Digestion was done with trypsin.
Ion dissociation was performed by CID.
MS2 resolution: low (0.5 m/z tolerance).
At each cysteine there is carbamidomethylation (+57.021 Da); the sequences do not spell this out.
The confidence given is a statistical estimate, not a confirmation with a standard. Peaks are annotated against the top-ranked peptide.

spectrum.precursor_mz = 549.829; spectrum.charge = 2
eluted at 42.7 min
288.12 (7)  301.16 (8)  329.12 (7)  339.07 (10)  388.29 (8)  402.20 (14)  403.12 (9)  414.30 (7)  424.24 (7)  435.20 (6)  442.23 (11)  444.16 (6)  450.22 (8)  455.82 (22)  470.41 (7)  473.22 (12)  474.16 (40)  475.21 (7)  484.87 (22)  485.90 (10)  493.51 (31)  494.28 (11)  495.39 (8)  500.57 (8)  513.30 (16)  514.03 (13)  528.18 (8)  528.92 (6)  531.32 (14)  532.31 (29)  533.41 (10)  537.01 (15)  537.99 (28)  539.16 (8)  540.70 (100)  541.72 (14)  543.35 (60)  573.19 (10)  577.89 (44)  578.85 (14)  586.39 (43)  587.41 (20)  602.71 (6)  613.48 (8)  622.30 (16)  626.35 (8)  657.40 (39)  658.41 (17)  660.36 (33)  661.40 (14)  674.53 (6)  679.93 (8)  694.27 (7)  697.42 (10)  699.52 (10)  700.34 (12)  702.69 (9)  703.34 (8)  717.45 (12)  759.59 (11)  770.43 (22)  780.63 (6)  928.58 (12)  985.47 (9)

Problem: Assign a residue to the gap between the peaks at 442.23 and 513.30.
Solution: Observed 71.07, residue mass 71.04, matched to alanine (A).

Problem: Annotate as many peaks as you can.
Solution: y3 +GPK 301.16; y4 +T 402.20; y5 +A 473.22; y6 +L 586.39; y7 +A 657.40; y8 +L 770.43; y10 +SA 928.58; y11 +G 985.47; y11++ 493.51; b5 442.23; b6 +A 513.30; b7 +L 626.35; b8 +A 697.42; b5-H2O 424.24; a5 414.30; prec-H2O++ 540.70; y6 M+1 587.41; y7 M+1 658.41

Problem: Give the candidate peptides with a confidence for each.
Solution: IGSALALATGPK
Probability: 0.99
Alternative assignments: none in contention

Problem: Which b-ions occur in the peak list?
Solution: b5, b6, b7 and b8.

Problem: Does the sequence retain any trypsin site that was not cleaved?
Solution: Zero missed sites.

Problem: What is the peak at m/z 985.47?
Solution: You are looking at y11 at m/z 985.47, which corresponds to the last 11 residues (GSALALATGPK), charge 1+.

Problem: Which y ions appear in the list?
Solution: y3, y4, y5, y6, y7, y8, y10 and y11.